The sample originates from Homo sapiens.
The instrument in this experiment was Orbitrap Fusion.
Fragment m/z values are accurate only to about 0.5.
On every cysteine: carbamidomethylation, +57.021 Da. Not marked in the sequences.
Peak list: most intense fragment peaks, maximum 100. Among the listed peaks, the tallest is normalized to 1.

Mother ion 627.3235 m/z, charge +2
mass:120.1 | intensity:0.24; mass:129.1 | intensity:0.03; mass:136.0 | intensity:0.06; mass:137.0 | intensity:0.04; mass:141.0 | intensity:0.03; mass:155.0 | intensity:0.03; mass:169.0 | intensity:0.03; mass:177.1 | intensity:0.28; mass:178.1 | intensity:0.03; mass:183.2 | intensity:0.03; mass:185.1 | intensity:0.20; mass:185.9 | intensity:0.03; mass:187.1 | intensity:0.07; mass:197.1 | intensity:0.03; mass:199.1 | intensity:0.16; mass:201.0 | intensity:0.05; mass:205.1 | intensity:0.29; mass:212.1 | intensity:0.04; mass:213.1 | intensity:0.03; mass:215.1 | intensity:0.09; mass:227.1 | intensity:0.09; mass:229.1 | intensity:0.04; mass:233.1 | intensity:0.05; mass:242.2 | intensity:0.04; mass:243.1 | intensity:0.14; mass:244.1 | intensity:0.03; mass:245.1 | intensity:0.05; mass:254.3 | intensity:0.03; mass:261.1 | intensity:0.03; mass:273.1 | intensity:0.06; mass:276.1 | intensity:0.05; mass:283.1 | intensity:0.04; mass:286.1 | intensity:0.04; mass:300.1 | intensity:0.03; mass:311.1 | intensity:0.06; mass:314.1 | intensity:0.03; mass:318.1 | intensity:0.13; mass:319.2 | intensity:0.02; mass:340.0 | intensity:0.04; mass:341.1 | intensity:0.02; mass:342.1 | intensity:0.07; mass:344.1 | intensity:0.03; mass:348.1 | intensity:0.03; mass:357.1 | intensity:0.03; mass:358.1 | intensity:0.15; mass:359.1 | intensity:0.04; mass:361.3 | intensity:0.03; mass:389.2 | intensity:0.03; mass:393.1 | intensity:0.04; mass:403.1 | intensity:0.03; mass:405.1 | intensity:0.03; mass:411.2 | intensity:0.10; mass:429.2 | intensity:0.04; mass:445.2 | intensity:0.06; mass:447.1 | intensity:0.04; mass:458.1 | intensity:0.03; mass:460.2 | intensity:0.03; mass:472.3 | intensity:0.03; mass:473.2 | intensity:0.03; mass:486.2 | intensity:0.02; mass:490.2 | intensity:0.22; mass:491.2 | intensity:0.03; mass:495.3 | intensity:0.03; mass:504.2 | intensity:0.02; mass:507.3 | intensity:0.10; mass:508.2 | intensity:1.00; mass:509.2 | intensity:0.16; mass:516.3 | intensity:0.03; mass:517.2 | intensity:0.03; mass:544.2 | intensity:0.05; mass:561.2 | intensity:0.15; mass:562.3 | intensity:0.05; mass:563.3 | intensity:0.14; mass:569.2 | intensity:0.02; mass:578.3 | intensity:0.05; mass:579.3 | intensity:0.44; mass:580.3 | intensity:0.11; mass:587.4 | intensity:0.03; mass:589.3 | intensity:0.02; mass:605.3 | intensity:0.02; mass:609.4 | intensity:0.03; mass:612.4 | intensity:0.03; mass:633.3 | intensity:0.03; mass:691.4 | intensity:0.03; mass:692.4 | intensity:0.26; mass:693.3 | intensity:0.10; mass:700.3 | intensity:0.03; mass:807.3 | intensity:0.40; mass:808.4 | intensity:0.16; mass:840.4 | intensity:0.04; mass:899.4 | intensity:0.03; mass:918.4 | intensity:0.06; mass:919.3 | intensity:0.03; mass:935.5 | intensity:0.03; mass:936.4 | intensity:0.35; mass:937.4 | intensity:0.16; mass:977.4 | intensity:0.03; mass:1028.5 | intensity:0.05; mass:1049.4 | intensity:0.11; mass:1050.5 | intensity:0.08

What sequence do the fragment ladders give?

Since the precursor at m/z 627.3235 has charge 2+, its neutral mass is 1252.632 Da.

y series | from C-terminus | start H2O + H+ (19.018):
y ion 185.1: +166.1 = unidentified residues
y ion 314.1: +129.0 = E
y ion 411.2: +97.1 = P
y ion 508.2: +97.0 = P
y ion 579.3: +71.1 = A
y ion 692.4: +113.1 = L/I
y ion 807.3: +114.9 = D
y ion 936.4: +129.1 = E
y ion 1049.4: +113.0 = L/I
Going from the last y ion to the whole peptide (MH+): 204.2 = a gap that fits F + G, or G + M(+15.99) (order open)

b series (read from the N-terminus; start 1.007, a proton):
b2 205.1: +204.1 = a gap that fits F + G, or G + M(+15.99) (order open)
b3 318.1: +113.0 = L/I
b4 447.1: +129.0 = E

Sequence with mass gaps: [204.1]LEDLAPPE[166.1]. Mass does not tell L from I, so L stands for either.

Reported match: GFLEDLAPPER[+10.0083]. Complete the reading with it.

The gap of 204.1 is GF, calculated 204.090.
The gap of 166.1 is R[+10.0083], calculated 166.109.
Calculated mass 1252.633 Da; observed 1252.632 Da.

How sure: firm
Assignments: 508.2 (y4); 579.3 (y5); 807.3 (y7); 936.4 (y8); 205.1 (b2); 177.1 (a2); 692.4 (y6); 120.1 (imm. F); 490.2 (y4-H2O); 185.1 (y1); 808.4 (y7 isotope); 937.4 (y8 isotope); 509.2 (y4 isotope); 561.2 (y5-H2O); 318.1 (b3); 580.3 (y5 isotope); 1049.4 (y9); 411.2 (y3); 693.3 (y6 isotope); 1050.5 (y9 isotope); 187.1 (b2-H2O); 544.2 (b5-H2O); 393.1 (y3-H2O); 429.2 (b4-H2O); 447.1 (b4); 314.1 (y2); 300.1 (b3-H2O)